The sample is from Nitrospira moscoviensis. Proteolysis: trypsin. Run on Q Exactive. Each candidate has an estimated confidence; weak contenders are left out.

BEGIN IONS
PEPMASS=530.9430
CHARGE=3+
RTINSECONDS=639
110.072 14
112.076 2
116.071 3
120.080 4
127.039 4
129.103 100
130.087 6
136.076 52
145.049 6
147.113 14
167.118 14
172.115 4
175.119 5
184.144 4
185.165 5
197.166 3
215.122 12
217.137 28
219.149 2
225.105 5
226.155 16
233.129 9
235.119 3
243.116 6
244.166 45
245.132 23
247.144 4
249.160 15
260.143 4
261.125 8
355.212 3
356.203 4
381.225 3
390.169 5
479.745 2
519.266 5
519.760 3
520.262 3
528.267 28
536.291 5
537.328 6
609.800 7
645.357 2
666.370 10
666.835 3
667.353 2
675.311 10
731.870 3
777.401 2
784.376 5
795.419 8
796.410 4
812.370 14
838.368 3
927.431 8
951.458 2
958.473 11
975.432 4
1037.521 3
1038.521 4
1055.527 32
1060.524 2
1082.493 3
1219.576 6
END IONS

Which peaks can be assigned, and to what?
ion	m/z
y1 +K	147.113
y2 +P	244.166
y3 +H	381.225
y4 +R	537.328
y5 +E	666.370
y6 +E	795.419
y7 +Y	958.473
y7++	479.745
y8 +P	1055.527
y8++	528.267
y9++ +Y	609.800
y11++ +ML	731.870
b2 +KM	260.143
b4 +LY	536.291
b6 +PY	796.410
y1-H2O	129.103
y1-NH3	130.087
y2-H2O	226.155
y6-H2O	777.401
y8-H2O	1037.521
y8-NH3++	519.760
b2-NH3	243.116
b3-H2O	355.212
b3-NH3	356.203
b4-NH3	519.266
int. ML-CO	217.137
int. YP-CO	233.129
int. HP	235.119
int. ML	245.132
int. YP	261.125
int. PYE	390.169
int. ERHP	520.262
int. PYEER	675.311
int. PYEERH	812.370
immonium H	110.072
immonium Y	136.076
y8-H2O M+1	1038.521

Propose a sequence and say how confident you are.
KMLYPYEERHPK (confident)

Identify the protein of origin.
Putative Nitrite oxidoreductase, beta subunit (NITMOv2_4027, A0A0K2GHK9), residues 12 to 23 (shared; other genes: 4).